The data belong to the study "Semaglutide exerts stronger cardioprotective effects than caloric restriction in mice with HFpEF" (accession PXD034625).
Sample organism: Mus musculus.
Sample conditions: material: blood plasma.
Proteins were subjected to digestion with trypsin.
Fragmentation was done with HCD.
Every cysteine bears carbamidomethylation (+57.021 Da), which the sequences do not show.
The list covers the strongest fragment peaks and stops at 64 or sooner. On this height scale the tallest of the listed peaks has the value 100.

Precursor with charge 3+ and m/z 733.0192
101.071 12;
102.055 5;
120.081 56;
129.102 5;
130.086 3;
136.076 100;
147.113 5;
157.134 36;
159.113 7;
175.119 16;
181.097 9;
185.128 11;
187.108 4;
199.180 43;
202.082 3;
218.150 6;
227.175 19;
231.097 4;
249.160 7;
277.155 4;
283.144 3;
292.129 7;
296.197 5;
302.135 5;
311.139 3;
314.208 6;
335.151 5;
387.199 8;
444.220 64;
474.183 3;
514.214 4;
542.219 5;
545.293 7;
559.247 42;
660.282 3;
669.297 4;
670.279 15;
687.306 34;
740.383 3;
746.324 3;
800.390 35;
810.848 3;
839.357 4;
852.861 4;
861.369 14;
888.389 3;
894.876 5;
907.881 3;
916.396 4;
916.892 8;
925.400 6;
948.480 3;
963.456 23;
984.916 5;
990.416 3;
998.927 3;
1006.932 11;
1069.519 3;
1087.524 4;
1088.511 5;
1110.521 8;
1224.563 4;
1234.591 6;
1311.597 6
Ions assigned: 175.119 (y1 +R), 387.199 (y3 +PD), 444.220 (y4 +G), 559.247 (y5 +N(deam)), 687.306 (y6 +Q), 800.390 (y7 +L), 963.456 (y8 +Y), 1110.521 (y9 +F), 1224.563 (y10 +N), 1311.597 (y11 +S), 227.175 (b2 +LI), 314.208 (b3 +S), 1087.524 (b10), 1234.591 (b11 +F), 542.219 (y5-17), 669.297 (y6-18), 670.279 (y6-17), 335.151 (y6-18(2+)), 296.197 (b3-18), 740.383 (b7-18), 1069.519 (b10-18), 199.180 (a2), 159.113 (internal SV-28), 187.108 (internal SV), 202.082 (internal SN), 231.097 (internal TE), 249.160 (internal YL-28), 277.155 (internal YL), 283.144 (internal FY-28), 302.135 (internal SVD), 311.139 (internal FY), 474.183 (internal DTEQ), 101.071 (immonium Q), 102.055 (immonium E), 120.081 (immonium F), 136.076 (immonium Y)
Suggested sequence: LISVDTEQSNFYLQN(deam)GPDR
Chance of being right: 0.99
PTMs: deamidation on N15 | Molecular formula: C95H145N25O35 | Calculated monoisotopic mass: 2196.0335 Da | Error: +1.0 ppm | Intensity explained: 76% | Organism: Mus musculus | Precursor neutral mass: 2196.036 Da | Residues the ladder does not order: V4-Q8, P17-D18